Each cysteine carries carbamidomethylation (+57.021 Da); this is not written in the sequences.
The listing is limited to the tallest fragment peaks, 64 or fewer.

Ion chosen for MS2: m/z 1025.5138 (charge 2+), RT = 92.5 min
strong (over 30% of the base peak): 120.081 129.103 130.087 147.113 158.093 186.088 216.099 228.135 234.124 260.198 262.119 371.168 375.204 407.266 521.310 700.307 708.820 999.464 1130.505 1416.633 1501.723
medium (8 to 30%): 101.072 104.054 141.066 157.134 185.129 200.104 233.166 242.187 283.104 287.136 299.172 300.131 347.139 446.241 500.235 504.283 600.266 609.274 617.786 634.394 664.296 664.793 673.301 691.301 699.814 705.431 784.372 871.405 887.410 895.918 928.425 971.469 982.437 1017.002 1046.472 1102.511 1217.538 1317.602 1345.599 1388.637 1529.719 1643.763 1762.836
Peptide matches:
1) NANAQERSGAMSQALNFIK, very strong, 99%
Bonds covered: 15 of 18 | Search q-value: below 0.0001 | Protein: Villin-1 (Vil1, Q62468) | Protein positions: 302-320 | Species: Mus musculus | Residues whose order the peaks leave open: N1-A2, Q5-R7
Ion assignments:
m/z 147.11: y1
m/z 186.09: b2
m/z 708.82: b14++
m/z 260.20: y2
m/z 120.08: F immonium
m/z 129.10: y1-H2O
m/z 407.27: y3
m/z 521.31: y4
m/z 158.09: a2
m/z 130.09: y1-NH3
m/z 262.12: internal NF
m/z 234.12: internal NF-CO
m/z 375.20: internal LNF
m/z 1130.51: b11
m/z 228.14: internal LN
m/z 999.46: b10
m/z 1501.72: a15
m/z 371.17: b4
m/z 1416.63: b14
m/z 700.31: b14-NH3++
m/z 216.10: internal SQ
m/z 1388.64: a14
m/z 673.30: b13++
m/z 300.13: b3
m/z 1345.60: b13
m/z 299.17: internal ALN
m/z 1529.72: b15
m/z 287.14: internal SQA
m/z 664.79: b13-NH3++
m/z 784.37: b7
m/z 1217.54: b12
m/z 504.28: y4-NH3
m/z 634.39: y5
m/z 895.92: b17++
m/z 1643.76: b16
m/z 101.07: Q immonium
m/z 104.05: M immonium
m/z 664.30: b13-H2O++
m/z 1102.51: a11
m/z 1317.60: a13
m/z 1017.00: precursor-NH3++
m/z 609.27: b12++
m/z 500.24: b10++
m/z 283.10: b3-NH3
m/z 705.43: y6
m/z 699.81: b14-H2O++
m/z 446.24: internal ALNF
m/z 157.13: internal AL-CO
m/z 928.43: b9
m/z 200.10: internal AQ
m/z 185.13: internal AL
m/z 871.41: b8
m/z 347.14: internal MSQ
m/z 971.47: a10
m/z 600.27: b12-H2O++
m/z 982.44: b10-NH3
m/z 242.19: y2-H2O
m/z 887.41: b17-NH3++

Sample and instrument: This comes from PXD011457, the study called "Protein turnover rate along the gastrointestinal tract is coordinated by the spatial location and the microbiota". The analysed material came from Mus musculus. The study measures protein turnover and expression of intestinal epithelial cell proteins in mice by in vivo stable isotope labelling over time. Five intestinal segments are compared, and germ-free mice are compared with conventionally raised mice. Sample details: fraction: SAX fraction pH 11. Enzymatic digestion was performed using trypsin. Method used for fragmentation: HCD.